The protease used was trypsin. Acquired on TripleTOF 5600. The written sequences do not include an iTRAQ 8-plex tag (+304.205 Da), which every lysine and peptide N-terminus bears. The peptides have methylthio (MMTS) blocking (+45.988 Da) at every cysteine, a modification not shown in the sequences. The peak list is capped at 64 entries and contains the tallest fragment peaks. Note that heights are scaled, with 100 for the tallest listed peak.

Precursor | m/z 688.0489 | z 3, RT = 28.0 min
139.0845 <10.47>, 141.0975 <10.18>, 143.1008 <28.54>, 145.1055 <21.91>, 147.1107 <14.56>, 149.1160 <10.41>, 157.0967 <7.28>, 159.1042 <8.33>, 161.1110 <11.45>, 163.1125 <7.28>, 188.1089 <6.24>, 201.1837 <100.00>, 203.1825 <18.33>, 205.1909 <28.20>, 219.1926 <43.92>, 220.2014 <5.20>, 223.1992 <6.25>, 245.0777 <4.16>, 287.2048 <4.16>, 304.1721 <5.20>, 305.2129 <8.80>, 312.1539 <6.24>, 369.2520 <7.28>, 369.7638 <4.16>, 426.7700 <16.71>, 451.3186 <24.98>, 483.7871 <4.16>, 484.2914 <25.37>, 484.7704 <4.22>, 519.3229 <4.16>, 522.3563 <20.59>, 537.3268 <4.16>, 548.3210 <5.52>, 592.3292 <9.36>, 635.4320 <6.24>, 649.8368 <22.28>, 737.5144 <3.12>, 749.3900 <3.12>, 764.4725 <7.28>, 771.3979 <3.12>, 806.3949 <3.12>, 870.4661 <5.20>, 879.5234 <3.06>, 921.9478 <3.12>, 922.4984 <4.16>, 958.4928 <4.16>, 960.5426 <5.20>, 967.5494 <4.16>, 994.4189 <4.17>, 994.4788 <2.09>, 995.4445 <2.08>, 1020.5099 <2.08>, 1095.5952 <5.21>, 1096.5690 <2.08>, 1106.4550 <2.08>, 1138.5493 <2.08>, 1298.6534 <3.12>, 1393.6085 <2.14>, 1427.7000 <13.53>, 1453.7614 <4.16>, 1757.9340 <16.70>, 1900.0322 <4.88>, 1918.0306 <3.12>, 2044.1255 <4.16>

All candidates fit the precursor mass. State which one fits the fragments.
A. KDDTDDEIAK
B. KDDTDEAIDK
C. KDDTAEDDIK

Answer: A

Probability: 0.99
Ion assignments:
| m/z | ion |
|---|---|
| 305.2129 | intact tag |
| 426.7700 | b2²⁺ |
| 451.3186 | y1 |
| 484.2914 | b3²⁺ |
| 522.3563 | y2 |
| 592.3292 | b5²⁺ |
| 635.4320 | y3 |
| 649.8368 | b6²⁺ |
| 737.5144 | b1 |
| 764.4725 | y4 |
| 879.5234 | y5 |
| 967.5494 | b3 |
| 1095.5952 | y7 |
| 1298.6534 | b6 |
| 1427.7000 | b7 |